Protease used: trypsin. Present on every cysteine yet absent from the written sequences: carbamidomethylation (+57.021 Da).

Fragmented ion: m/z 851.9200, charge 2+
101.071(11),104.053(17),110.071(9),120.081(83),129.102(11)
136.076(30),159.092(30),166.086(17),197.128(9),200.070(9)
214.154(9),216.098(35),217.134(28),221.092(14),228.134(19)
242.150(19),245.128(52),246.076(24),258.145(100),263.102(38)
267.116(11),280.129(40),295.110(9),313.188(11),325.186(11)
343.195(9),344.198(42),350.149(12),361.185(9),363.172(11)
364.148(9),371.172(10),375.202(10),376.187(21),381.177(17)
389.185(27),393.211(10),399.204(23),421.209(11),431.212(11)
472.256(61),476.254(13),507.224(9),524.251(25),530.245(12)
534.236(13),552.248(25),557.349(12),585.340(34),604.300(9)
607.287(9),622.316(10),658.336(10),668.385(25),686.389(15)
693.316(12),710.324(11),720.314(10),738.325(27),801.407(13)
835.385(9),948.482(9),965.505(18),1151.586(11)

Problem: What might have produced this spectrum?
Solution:
1) SGLMYWPFVQLTNF | 99%

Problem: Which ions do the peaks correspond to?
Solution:
imm. Q	101.071
imm. M	104.053
imm. F	120.081
imm. Y	136.076
imm. W	159.092
y1+	166.086
int QL-CO	214.154
int TN	216.098
int PF-CO	217.134
int VQ	228.134
int QL	242.150
int PF	245.128
b3+	258.145
y2-NH3+	263.102
int MY-CO	267.116
y2+	280.129
int MY	295.110
int QLT-H2O	325.186
int QLT	343.195
int PFV	344.198
int YW	350.149
y3-NH3+	364.148
b4-H2O+	371.172
int FVQ	375.202
y3+	381.177
b4+	389.185
int PFVQ	472.256
y4-H2O+	476.254
a5+	524.251
b5-H2O+	534.236
b5+	552.248
int PFVQL	585.340
y5+	622.316
int PFVQLT	686.389
b6-H2O+	720.314
b6+	738.325
b7+	835.385
y8-NH3+	948.482
y8+	965.505
y9+	1151.586

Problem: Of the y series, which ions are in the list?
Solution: y1, y2, y3, y5, y8 and y9.